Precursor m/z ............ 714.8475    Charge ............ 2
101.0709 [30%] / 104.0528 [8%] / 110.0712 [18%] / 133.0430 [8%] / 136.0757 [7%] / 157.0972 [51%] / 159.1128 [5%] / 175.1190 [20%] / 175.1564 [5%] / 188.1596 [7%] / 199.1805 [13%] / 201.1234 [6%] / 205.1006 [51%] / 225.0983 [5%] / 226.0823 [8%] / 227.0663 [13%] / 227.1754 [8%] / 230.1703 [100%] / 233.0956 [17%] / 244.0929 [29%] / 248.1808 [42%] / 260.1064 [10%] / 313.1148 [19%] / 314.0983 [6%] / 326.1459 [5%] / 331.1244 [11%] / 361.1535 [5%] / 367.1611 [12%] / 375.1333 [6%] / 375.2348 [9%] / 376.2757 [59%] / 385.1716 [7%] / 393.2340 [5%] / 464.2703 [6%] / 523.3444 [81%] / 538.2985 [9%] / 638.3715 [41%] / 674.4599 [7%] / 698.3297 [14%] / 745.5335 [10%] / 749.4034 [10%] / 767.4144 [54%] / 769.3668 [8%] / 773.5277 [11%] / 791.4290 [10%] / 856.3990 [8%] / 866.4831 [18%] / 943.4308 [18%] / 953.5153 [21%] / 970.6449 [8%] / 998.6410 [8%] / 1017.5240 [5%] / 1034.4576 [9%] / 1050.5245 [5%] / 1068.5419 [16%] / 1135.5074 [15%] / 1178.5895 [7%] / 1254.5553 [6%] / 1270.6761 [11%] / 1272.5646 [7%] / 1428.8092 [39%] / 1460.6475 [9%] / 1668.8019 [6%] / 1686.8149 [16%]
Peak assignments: 376.2757: y1; 523.3444: y2; 638.3715: y3; 767.4144: y4; 866.4831: y5; 953.5153: y6; 1068.5419: y7; 233.0956: b2; 361.1535: b3; 749.4034: y4-H2O; 1050.5245: y7-H2O; 1178.5895: y8-H2O; 205.1006: a2; 313.1148: internal-QDS-H2O; 331.1244: internal-QDS; 375.1333: internal-MQD; 101.0709: immonium Q; 104.0528: immonium M; 230.1703: cleaved tag
Putative peptide: TMQDSVEDFK(+229.16)
Assignment confidence: confident, 99%
Other contenders: n/a
Elemental formula: C58[13C]4H98N13[15N]O22S | Precursor mass error: -0.1 ppm | Share of listed intensity explained: 51% | From protein: Keratin, type II cytoskeletal 4 (KRT4, P19013) | Protein positions: 215-224 | Order not shown by the fragments: T1-M2

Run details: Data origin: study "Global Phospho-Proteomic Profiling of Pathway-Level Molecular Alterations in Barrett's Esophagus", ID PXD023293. Source species: Homo sapiens. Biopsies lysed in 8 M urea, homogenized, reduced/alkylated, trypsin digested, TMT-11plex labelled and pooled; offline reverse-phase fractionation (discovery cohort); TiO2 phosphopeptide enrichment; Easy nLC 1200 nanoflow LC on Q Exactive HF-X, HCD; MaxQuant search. Recorded for this sample: material: esophageal biopsy; multiplexed: Barrett's esophagus, paired adjacent normal and non-Barrett's control biopsies. The peptides result from digestion with trypsin. The data come from Q Exactive HF-X. The software merged each recognised isotope cluster into one peak at charge 1.